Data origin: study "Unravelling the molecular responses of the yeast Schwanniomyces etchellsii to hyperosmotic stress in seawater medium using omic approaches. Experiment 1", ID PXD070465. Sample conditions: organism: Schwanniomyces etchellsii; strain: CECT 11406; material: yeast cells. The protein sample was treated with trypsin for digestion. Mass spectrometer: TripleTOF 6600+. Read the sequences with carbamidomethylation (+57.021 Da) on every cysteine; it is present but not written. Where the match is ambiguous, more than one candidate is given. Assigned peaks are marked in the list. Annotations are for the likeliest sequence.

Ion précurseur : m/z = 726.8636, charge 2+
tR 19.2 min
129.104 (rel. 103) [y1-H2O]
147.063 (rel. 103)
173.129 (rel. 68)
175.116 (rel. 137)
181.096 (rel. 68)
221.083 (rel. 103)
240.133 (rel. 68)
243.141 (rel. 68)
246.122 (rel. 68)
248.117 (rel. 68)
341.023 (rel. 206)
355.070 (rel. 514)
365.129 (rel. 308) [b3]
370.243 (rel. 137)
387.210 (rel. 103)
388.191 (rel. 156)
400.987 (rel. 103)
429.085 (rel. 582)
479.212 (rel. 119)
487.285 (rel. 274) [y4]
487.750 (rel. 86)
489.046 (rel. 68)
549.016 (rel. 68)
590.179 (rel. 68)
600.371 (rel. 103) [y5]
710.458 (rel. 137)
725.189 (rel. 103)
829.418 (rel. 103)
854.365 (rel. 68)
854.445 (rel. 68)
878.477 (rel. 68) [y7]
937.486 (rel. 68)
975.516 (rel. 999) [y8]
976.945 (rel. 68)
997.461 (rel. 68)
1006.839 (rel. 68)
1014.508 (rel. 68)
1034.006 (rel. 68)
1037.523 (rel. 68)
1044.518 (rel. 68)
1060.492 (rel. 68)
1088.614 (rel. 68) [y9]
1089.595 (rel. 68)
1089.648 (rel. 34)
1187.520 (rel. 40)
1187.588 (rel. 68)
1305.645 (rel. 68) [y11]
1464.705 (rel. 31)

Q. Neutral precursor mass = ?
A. 1451.713 Da = 2 × (m/z − 1.00728).

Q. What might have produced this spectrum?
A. FGCLPYDIPDKK (almost certain)

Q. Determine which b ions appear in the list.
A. b3.

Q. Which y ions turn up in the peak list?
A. y4, y5, y7, y8, y9 and y11.

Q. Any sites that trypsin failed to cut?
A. Cleavage did not occur after K11; the total is 1.